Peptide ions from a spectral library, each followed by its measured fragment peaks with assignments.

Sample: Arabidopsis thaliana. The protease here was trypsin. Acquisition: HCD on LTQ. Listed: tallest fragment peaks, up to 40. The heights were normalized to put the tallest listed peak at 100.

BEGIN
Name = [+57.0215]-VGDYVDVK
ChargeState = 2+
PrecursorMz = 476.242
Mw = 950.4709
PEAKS
120.081 / 10
129.066 / 5
129.102 / 100 "a1"
130.086 / 12 "y1-NH3"
136.075 / 25 "imm(Y)"
147.076 / 6
147.113 / 22 "y1"
171.076 / 5
173.129 / 5
175.119 / 15
177.102 / 10
187.107 / 13
214.155 / 5
216.098 / 6
235.144 / 5
246.181 / 27 "y2"
288.202 / 12
317.218 / 5
327.167 / 7
334.175 / 5
336.116 / 6 "internal-GDY"
361.206 / 8 "y3"
378.163 / 5 "internal-DYV"
411.910 / 5
412.246 / 7
431.211 / 6
460.279 / 5 "y4"
461.783 / 6
480.279 / 8
518.323 / 6
550.214 / 5
561.838 / 13
574.332 / 5
579.347 / 8
617.355 / 6
625.870 / 7
710.382 / 7
738.365 / 7 "y6"
795.383 / 15 "y7"
807.385 / 7
END
Match confidence: fairly confident

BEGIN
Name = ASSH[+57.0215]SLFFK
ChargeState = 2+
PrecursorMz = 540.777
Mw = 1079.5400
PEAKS
120.080 / 100 "imm(F)"
129.102 / 89 "y1-H2O"
130.086 / 55 "y1-NH3"
131.080 / 10 "a2"
136.075 / 40
141.101 / 8
143.117 / 23
147.112 / 55 "y1"
159.075 / 12 "b2"
159.090 / 9
167.092 / 24
173.127 / 15
175.118 / 21
177.101 / 17
187.143 / 14
193.096 / 20
200.138 / 9
204.133 / 11
215.138 / 9
225.078 / 8
258.143 / 11
282.117 / 9 "internal-SH[+57.0215]"
294.180 / 22 "y2"
340.162 / 14
380.188 / 9
418.223 / 14 "y6^2"
440.186 / 8 "b4"
461.740 / 10 "y7^2"
505.251 / 12 "y8^2"
509.203 / 9 "b5-H2O"
512.212 / 8
527.214 / 18 "b5"
569.254 / 10
612.302 / 8 "a6"
622.289 / 20 "b6-H2O"
640.298 / 22 "b6"
715.352 / 14
720.340 / 8
759.368 / 10 "a7"
787.372 / 25 "b7"
END
Match confidence: fairly confident

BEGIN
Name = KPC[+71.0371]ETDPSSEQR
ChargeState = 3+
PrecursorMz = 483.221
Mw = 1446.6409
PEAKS
129.102 / 19
136.076 / 8
147.058 / 8
157.097 / 10 "internal-PS-CO"
167.093 / 9
175.119 / 14 "y1"
185.092 / 16 "internal-PS"
199.071 / 6 "internal-TD-H2O"
217.081 / 6 "internal-TD"
226.156 / 15 "b2"
244.110 / 6 "internal-PC[+71.0371]-CO"
272.105 / 12 "internal-PC[+71.0371]"
286.151 / 8 "y2-NH3"
296.124 / 5
303.177 / 40 "y2"
304.096 / 6 "internal-C[+71.0371]E"
306.643 / 6 "b5-H2O^2"
334.161 / 10
352.172 / 56 "y6^2"
363.786 / 5
400.200 / 7 "b3"
401.153 / 10
432.221 / 18 "y3"
519.251 / 79 "y4"
520.172 / 7 "internal-C[+71.0371]ETD"
529.242 / 21 "b4"
570.260 / 12
588.268 / 10 "y5-H2O"
594.268 / 5
606.282 / 80 "y5"
612.279 / 18 "b5-H2O"
616.270 / 22
617.218 / 23 "internal-PC[+71.0371]ETD"
630.292 / 17 "b5"
667.307 / 9
685.328 / 27 "y6-H2O"
703.335 / 51 "y6"
727.306 / 19 "b6-H2O"
728.299 / 9
745.316 / 100 "b6"
END
Match confidence: fairly confident

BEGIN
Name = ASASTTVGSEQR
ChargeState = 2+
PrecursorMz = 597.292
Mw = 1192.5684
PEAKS
129.102 / 6
131.081 / 13 "a2"
136.076 / 20
141.066 / 10 "b2-H2O"
143.118 / 8
147.059 / 5
159.076 / 26 "b2"
167.080 / 11
171.076 / 4
175.119 / 14 "y1"
212.103 / 36 "b3-H2O"
224.568 / 9
228.098 / 6
230.113 / 6 "b3"
253.093 / 7
272.124 / 9
299.134 / 6 "b4-H2O"
303.178 / 18 "y2"
317.145 / 7 "b4"
382.173 / 6
421.209 / 4
432.221 / 5 "y3"
464.727 / 10
465.213 / 6
483.220 / 7
501.230 / 6 "b6-H2O"
519.252 / 16 "y4"
576.273 / 100 "y5"
579.277 / 6
582.288 / 6
675.341 / 51
732.345 / 5
776.390 / 58 "y7"
789.356 / 7
791.366 / 6
835.388 / 6
877.436 / 41 "y8"
928.444 / 16
964.469 / 40 "y9"
1035.506 / 14 "y10"
END
Match confidence: confident